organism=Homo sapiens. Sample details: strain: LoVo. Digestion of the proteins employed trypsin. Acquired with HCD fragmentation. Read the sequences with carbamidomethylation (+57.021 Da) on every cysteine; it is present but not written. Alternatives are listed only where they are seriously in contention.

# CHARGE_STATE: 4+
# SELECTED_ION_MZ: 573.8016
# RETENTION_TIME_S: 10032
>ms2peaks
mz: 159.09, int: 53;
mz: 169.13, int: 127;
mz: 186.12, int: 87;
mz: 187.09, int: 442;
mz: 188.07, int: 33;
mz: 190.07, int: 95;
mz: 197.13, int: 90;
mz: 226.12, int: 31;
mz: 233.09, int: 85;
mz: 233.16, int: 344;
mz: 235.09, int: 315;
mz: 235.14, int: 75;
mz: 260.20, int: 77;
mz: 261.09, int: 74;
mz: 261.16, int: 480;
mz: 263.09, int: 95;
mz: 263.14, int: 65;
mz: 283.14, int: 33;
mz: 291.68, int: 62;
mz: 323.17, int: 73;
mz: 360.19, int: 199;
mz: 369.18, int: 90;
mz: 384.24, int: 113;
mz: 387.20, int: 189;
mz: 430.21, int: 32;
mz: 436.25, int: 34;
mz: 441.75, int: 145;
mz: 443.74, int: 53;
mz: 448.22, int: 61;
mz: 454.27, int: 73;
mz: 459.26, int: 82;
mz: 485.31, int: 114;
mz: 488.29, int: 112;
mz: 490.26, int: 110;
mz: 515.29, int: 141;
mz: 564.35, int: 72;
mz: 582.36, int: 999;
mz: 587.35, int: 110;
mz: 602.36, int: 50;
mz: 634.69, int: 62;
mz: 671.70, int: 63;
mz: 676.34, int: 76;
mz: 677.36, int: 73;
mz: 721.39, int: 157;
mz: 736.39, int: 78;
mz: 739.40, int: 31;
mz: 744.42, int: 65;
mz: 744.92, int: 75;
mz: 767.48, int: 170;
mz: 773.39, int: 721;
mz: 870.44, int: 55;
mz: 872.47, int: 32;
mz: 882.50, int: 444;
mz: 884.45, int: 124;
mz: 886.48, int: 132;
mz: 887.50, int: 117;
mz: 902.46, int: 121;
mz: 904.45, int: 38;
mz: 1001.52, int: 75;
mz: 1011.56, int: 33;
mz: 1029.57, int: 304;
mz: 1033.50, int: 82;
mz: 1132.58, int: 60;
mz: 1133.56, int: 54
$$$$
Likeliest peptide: MMEN(deam)GIKPVYVFDGKPPQLK [good, 90%]
Error: +3.4 ppm
Explained intensity: 44%
Backbone bonds with an ion: 8 of 19
Protein: Flap endonuclease 1 (FEN1, P39748)
Protein positions: 74-93
Observed mass: 2291.177 Da
Order taken from the database: E3-K7, P8-V11, G14-K15, P17-Q18, L19-K20
Labelled peaks: 235.09 a2 | 260.20 y2 | 263.09 b2 | 291.68 y5(2+) | 323.17 int. PPQ | 360.19 int. PVY | 384.24 y7(2+) | 436.25 int. PPQL | 441.75 y8(2+) | 448.22 int. FDGK | 459.26 int. PVYV | 485.31 y4 | 488.29 int. KPVY | 515.29 y9(2+) | 582.36 y5 | 677.36 y18(3+) | 744.42 y13(2+) | 744.92 y13(2+) 13C | 767.48 y7 | 882.50 y8 | 904.45 b16(2+) | 1011.56 y9-18 | 1029.57 y9